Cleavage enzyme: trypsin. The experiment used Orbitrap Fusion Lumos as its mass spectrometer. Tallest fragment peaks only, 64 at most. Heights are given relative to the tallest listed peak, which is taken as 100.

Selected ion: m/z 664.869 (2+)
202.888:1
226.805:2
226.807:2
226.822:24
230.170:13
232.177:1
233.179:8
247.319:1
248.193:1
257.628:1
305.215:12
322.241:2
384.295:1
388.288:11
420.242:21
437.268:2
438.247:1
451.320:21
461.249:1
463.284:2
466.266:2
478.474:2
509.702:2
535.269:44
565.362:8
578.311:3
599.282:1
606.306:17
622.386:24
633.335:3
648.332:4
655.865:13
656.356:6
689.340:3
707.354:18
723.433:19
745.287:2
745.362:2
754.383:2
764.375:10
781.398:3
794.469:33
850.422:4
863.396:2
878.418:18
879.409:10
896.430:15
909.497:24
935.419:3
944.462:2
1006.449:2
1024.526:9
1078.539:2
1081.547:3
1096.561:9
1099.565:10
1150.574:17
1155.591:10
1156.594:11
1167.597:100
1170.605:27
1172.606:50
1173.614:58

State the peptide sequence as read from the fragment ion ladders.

Precursor m/z 664.869 at 2+ works out to 1327.723 Da neutral mass.

y ions in order from the C-terminus, measured from water plus a proton (19.018):
y1 451.320: +432.302 = K(+304.21)
y2 565.362: +114.042 = N
y3 622.386: +57.024 = G
y4 723.433: +101.047 = T
y5 794.469: +71.036 = A
y6 909.497: +115.028 = D
The whole peptide (MH+) lies 419.23 above the last y ion, matching D with the terminal +304.21

b series, N-terminal end first, starting from the mass of a proton (1.007):
b1 420.242: +419.235 = D with the terminal +304.21
b2 535.269: +115.027 = D
b3 606.306: +71.037 = A
b4 707.354: +101.048 = T
b5 764.375: +57.021 = G
b6 878.418: +114.043 = N
Step from the final b ion to the whole peptide (MH+ - H2O): 432.30 = K(+304.21)

So the match is [+304.2071]-DDATGNK[+304.2071], and its mass works out to 1327.723 Da.

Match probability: 99%
What each peak is:
- 451.320: y(1) +K[+304.2071]
- 565.362: y(2) +N
- 622.386: y(3) +G
- 723.433: y(4) +T
- 794.469: y(5) +A
- 909.497: y(6) +D
- 420.242: b(1) +[+304.2071]-D
- 535.269: b(2) +D
- 606.306: b(3) +A
- 707.354: b(4) +T
- 764.375: b(5) +G
- 878.418: b(6) +N
- 689.340: b(4)-H2O
- 578.311: a(3)
- 850.422: a(6)
- 655.865: precursor-H2O²⁺
- 656.356: precursor-NH3²⁺
- 305.215: intact tag